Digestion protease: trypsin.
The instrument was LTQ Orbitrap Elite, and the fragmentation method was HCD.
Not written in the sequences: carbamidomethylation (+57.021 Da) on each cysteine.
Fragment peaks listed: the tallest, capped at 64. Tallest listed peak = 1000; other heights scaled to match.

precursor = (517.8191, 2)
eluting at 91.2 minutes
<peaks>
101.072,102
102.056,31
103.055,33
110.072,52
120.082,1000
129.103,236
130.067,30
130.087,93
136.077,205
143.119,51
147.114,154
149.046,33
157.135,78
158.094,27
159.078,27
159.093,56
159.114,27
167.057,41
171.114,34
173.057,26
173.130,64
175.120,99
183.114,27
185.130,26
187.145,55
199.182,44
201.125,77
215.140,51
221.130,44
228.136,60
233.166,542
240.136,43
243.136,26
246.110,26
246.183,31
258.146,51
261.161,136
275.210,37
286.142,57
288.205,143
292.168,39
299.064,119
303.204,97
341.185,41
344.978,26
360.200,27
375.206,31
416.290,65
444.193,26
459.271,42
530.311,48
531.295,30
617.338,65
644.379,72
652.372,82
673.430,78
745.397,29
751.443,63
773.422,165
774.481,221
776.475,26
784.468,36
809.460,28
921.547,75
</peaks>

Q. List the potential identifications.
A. IFTGSLLGVK
P(correct): 99%

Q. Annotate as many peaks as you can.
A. 120.082 = immonium F, 233.166 = a2, 129.103 = y1-H2O, 774.481 = y8, 147.114 = y1, 261.161 = b2, 303.204 = y3, 130.087 = y1-NH3, 673.430 = y7, 201.125 = int SL, 921.547 = y9, 416.290 = y4, 173.130 = int SL-CO, 258.146 = int GSL, 143.119 = int LG-CO, 240.136 = int GSL-H2O, 171.114 = int LG, 246.183 = y2, 183.114 = int SL-H2O, 159.078 = int TG, 246.110 = int TGS

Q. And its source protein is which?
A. Coatomer subunit beta' (SEC27, A0A1D8PPV5), residues 436 to 445.

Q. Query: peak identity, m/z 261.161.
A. The signal at m/z 261.161 is annotated b2: the first 2 residues (IF), charge 1+.